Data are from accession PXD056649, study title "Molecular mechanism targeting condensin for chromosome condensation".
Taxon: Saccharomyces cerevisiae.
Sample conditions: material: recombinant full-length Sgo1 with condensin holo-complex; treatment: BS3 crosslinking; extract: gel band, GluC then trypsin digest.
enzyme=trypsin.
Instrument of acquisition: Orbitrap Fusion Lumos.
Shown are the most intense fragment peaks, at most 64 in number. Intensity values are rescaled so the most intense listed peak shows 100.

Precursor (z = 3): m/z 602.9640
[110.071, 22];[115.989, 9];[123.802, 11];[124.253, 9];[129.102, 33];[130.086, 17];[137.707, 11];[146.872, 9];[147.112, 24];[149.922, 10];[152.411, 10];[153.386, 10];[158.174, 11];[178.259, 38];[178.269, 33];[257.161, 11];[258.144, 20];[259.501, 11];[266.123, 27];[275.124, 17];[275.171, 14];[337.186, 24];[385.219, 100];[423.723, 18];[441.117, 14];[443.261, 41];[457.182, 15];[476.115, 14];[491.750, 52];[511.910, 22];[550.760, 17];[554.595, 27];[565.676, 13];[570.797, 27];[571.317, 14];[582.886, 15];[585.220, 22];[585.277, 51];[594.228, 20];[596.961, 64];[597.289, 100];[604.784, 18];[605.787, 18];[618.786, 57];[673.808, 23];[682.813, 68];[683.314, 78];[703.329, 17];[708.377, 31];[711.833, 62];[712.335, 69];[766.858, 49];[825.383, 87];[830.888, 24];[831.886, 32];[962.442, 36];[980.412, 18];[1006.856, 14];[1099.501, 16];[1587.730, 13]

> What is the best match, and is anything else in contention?
1. RLDPNNDHHHQPAQK (prob. 99%)

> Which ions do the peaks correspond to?
imm(H) 110.07 | y_1-H2O 129.10 | y_1-NH3 130.09 | y_1 147.11 | y_2-H2O 257.16 | y_2-NH3 258.14 | int HQ 266.12 | int HH 275.12 | y_2 275.17 | b_3 385.22 | y_4 443.26 | y_8(2+) 491.75 | y_5 571.32 | precursor-H2O(3+) 596.96 | precursor-NH3(3+) 597.29 | b_10(2+) 618.79 | b_11-H2O(2+) 673.81 | b_11(2+) 682.81 | b_11(2+) 13C 683.31 | y_6 708.38 | y_12(2+) 711.83 | y_12(2+) 13C 712.34 | b_13(2+) 766.86 | b_7 825.38 | b_14(2+) 830.89 | b_8 962.44 | b_9 1099.50

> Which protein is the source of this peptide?
Cell cycle serine/threonine-protein kinase CDC5/MSD2 (CDC5, P32562), residues 44 to 58.

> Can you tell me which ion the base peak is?
The m/z 597.289 peak is precursor-NH3(3+), meaning the whole peptide after loss of ammonia.